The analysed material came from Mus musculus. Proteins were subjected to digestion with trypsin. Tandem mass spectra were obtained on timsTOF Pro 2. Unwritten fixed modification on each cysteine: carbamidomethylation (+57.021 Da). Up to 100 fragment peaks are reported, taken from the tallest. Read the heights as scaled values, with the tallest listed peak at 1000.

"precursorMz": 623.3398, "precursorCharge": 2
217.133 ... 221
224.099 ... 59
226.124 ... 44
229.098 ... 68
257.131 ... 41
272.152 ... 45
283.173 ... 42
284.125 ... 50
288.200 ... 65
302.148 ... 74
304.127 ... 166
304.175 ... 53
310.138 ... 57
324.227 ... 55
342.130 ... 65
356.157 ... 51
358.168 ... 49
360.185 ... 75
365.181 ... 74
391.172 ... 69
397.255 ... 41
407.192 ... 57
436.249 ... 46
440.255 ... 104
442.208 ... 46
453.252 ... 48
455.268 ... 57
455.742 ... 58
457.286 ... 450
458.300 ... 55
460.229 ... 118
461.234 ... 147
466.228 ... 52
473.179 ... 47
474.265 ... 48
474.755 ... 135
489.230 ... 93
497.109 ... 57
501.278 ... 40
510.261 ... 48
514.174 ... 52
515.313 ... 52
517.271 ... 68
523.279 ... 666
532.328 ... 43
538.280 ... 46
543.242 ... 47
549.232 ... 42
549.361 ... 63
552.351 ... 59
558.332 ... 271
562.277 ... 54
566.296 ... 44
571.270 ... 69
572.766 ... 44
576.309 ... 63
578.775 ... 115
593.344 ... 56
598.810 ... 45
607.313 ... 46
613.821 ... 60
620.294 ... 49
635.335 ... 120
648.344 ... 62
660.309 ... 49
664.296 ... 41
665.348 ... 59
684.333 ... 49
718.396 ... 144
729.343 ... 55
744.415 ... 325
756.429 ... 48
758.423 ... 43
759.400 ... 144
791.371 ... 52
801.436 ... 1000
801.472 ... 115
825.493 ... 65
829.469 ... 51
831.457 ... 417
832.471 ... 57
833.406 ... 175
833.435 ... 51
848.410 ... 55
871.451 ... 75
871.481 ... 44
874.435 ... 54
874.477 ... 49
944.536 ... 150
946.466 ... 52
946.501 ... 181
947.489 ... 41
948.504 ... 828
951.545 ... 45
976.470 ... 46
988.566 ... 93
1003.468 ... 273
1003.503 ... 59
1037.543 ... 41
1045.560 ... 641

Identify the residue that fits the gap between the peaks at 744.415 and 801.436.
They sit 57.021 apart, and that matches glycine (G) (residue mass 57.021).

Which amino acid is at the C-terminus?
Arginine (R).

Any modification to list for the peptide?
Negative.

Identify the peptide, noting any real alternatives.
SLPFGWTPGKR
Estimated confidence: 99%

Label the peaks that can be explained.
ion	m/z
PFG internal	302.148
y4-NH3	440.255
GWTP internal	442.208
y4	457.286
y8++	474.755
y9++	523.279
y5	558.332
y6	744.415
y7	801.436
y8	948.504
y9	1045.560

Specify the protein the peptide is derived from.
Eosinophil peroxidase (Epx, P49290), residues 181 to 191.

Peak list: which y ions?
y4, y5, y6, y7, y8 and y9.

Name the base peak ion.
The peak at m/z 801.436 is the ion y7, which here means the last 7 residues (GWTPGKR), charge 1+.